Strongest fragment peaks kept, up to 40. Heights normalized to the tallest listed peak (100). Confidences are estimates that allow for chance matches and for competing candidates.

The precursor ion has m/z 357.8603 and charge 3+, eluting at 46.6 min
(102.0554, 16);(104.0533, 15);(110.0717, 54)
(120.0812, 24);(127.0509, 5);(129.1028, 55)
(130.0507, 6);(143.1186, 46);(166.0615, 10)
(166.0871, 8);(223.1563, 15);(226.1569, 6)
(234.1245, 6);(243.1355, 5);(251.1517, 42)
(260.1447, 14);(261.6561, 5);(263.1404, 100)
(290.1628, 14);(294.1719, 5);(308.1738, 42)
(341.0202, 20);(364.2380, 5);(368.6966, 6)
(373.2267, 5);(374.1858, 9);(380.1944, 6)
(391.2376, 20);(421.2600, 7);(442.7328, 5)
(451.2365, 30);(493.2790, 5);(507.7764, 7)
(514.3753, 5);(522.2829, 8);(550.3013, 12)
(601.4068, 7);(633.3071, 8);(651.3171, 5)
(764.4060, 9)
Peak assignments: y1+ +F 166.0871, y2+ +P 263.1404, y3+ +K 391.2376, y4+ +M 522.2829, y5+ +E 651.3171, y6+ +L 764.4060, y7++ +H 451.2365, y8++ +L 507.7764, b3+ +GLH 308.1738, b4+ +L 421.2600, b5+ +E 550.3013, y3-H2O+ 373.2267, y5-H2O+ 633.3071, b3-H2O+ 290.1628, a2+ 143.1186, internal LH-CO 223.1563, internal KP 226.1569, internal LE 243.1355, internal LH 251.1517, internal MK 260.1447, internal LHL 364.2380, internal HLE 380.1944, internal LHLE 493.2790, imm E 102.0554, imm M 104.0533, imm H 110.0717, imm F 120.0812
Rank 1: GLHLEMKPF
Est. probability: 99%
Alternative assignments: none in contention
PTMs: none
Mass error: +0.7 ppm
Explained intensity: 79%
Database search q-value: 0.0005
Organism: Saccharomyces cerevisiae
Neutral mass: 1070.559 Da
Order taken from the database: none

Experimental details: The biological material was derived from Saccharomyces cerevisiae. Sample conditions: material: mitochondria; method: Orbitrap Exploris 480, DDA positive mode. Enzyme used for proteolysis: trypsin.